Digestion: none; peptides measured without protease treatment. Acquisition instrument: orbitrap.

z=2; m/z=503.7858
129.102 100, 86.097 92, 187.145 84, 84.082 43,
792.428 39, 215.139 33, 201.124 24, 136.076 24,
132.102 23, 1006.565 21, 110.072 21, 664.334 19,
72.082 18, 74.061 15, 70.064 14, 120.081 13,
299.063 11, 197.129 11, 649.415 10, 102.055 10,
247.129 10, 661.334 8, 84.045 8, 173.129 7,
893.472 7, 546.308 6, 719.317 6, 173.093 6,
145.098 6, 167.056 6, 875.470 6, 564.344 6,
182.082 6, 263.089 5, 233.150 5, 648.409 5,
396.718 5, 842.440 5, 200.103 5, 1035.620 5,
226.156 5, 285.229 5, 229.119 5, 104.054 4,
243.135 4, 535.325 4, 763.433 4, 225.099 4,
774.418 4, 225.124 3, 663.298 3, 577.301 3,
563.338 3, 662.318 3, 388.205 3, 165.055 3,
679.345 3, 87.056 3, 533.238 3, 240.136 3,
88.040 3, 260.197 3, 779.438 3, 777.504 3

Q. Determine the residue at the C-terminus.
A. Leucine or isoleucine [L/I].

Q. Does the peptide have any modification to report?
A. No, none.

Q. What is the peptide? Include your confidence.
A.
  TLKSKAMDL (confident, 99%)

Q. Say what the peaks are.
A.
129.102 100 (?), 86.097 92 (imm(L/I)), 187.145 84 (a2), 84.082 43 (imm(K-NH3)),
792.428 39 (y7), 215.139 33 (b2), 201.124 24 (?), 136.076 24 (?),
132.102 23 (y1), 1006.565 21 (precursor), 110.072 21 (?), 664.334 19 (y6),
72.082 18 (?), 74.061 15 (a1), 70.064 14 (?), 120.081 13 (?),
299.063 11 (?), 197.129 11 (b2-H2O), 649.415 10 (?), 102.055 10 (?),
247.129 10 (y2), 661.334 8 (?), 84.045 8 (?), 173.129 7 (?),
893.472 7 (?), 546.308 6 (?), 719.317 6 (?), 173.093 6 (?),
145.098 6 (?), 167.056 6 (?), 875.470 6 (b8), 564.344 6 (?),
182.082 6 (?), 263.089 5 (?), 233.150 5 (?), 648.409 5 (?),
396.718 5 (y7 2+), 842.440 5 (?), 200.103 5 (?), 1035.620 5 (?),
226.156 5 (?), 285.229 5 (?), 229.119 5 (y2-H2O), 104.054 4 (imm(M)),
243.135 4 (?), 535.325 4 (?), 763.433 4 (?), 225.099 4 (?),
774.418 4 (y7-H2O), 225.124 3 (?), 663.298 3 (?), 577.301 3 (y5),
563.338 3 (?), 662.318 3 (?), 388.205 3 (y7-NH3 2+), 165.055 3 (?),
679.345 3 (?), 87.056 3 (?), 533.238 3 (?), 240.136 3 (?),
88.040 3 (imm(D)), 260.197 3 (?), 779.438 3 (?), 777.504 3 (?)

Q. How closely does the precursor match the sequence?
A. The theoretical value, m/z 503.7837, yields a relative error of +4.1 ppm.